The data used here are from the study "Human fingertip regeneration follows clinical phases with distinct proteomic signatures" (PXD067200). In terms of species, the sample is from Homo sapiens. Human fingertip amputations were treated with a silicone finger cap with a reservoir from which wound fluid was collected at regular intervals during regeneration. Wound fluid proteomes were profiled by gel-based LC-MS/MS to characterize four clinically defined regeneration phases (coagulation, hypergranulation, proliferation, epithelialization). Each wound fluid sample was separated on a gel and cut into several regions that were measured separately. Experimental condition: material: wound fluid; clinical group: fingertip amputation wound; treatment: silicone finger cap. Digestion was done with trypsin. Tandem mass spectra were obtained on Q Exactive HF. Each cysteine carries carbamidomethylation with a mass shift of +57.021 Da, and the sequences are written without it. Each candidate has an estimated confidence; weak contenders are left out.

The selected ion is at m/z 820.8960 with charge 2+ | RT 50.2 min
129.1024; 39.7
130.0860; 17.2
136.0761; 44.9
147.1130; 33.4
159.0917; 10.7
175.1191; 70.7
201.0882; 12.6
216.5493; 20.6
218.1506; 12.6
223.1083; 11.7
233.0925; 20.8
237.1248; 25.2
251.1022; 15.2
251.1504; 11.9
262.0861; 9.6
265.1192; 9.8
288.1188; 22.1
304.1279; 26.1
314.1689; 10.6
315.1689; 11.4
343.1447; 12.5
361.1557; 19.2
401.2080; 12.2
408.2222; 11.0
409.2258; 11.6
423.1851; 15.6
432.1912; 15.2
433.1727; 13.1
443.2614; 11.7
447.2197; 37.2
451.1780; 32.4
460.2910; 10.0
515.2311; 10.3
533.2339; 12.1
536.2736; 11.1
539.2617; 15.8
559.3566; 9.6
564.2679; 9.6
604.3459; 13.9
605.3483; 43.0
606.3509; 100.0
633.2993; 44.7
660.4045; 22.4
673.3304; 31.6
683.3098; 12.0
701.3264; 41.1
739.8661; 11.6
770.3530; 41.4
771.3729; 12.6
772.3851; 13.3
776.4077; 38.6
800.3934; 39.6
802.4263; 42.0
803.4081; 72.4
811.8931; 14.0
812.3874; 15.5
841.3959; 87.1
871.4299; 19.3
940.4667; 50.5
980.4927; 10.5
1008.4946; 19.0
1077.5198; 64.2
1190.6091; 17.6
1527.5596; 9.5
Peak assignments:
y1 147.1130
y2 218.1506
y4 447.2197
y5 633.2993
y6 770.3530
y7 841.3959
y8 940.4667
y9 1077.5198
y9++ 539.2617
y10 1190.6091
b2 251.1022
b4 451.1780
b5 564.2679
b6 701.3264
b7 800.3934
b8 871.4299
b9 1008.4946
y1-H2O 129.1024
y1-NH3 130.0860
y3-H2O 315.1689
b2-H2O 233.0925
b3-H2O 304.1279
b4-H2O 433.1727
b6-H2O 683.3098
a2 223.1083
a4 423.1851
a5 536.2736
a6 673.3304
a9 980.4927
precursor-H2O++ 811.8931
precursor-NH3++ 812.3874
internal AE 201.0882
internal LH 251.1504
internal SAE 288.1188
internal AEL 314.1689
Imm-Y 136.0761
Imm-W 159.0917
Potential peptides:
1) YSAELHVAHWNS(+27.99)AK [good]
Modified residues: formylation on S12; Precursor mass error: +1.9 ppm; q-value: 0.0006; Protein match: Carbonic anhydrase 1 (CA1, P00915)